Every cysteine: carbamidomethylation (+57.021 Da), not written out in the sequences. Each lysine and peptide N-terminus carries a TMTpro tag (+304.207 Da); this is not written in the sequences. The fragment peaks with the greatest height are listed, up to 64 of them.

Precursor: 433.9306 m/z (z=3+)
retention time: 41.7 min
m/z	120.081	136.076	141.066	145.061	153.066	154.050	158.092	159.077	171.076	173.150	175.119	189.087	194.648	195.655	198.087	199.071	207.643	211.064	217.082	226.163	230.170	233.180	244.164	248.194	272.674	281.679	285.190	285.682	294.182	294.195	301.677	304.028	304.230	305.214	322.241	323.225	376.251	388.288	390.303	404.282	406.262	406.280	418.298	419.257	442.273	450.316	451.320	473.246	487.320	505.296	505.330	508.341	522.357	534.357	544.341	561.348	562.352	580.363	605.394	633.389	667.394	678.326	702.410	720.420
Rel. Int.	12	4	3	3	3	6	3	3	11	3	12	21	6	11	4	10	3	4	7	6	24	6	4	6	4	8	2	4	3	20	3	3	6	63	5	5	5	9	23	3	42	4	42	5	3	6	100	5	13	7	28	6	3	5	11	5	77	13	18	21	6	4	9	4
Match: ISGASEK 85%; LSGASEK 15%
The I/L forms fit the peaks equally well.
Molecular formula: C44[13C]14H100N10[15N]4O18; Monoisotopic mass: 1298.7691 Da; Mass error: +0.7 ppm; Matched intensity: 63%; Backbone bonds with an ion: 6 of 6; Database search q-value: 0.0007; Neutral mass: 1298.770 Da
Interpreted peaks (best match):
m/z 451.32: y(1)
m/z 226.16: y(1)^2
m/z 580.36: y(2)
m/z 667.39: y(3)
m/z 418.30: b(1)
m/z 505.33: b(2)
m/z 562.35: b(3)
m/z 633.39: b(4)
m/z 720.42: b(5)
m/z 281.68: y(2)-H2O^2
m/z 487.32: b(2)-H2O
m/z 544.34: b(3)-H2O
m/z 702.41: b(5)-H2O
m/z 390.30: a(1)
m/z 534.36: a(3)
m/z 605.39: a(4)
m/z 141.07: int. AS-H2O
m/z 145.06: int. SG
m/z 159.08: int. AS
m/z 189.09: int. SE-CO
m/z 199.07: int. SE-H2O
m/z 217.08: int. SE
m/z 305.21: tag ion

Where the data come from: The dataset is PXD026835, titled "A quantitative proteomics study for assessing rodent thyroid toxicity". Sample from Rattus norvegicus. Recorded for this sample: strain: Wistar (RjHan:WI), male; material: liver; fraction: 2. The protease here was trypsin. Run on Q Exactive HF, fragmented with HCD.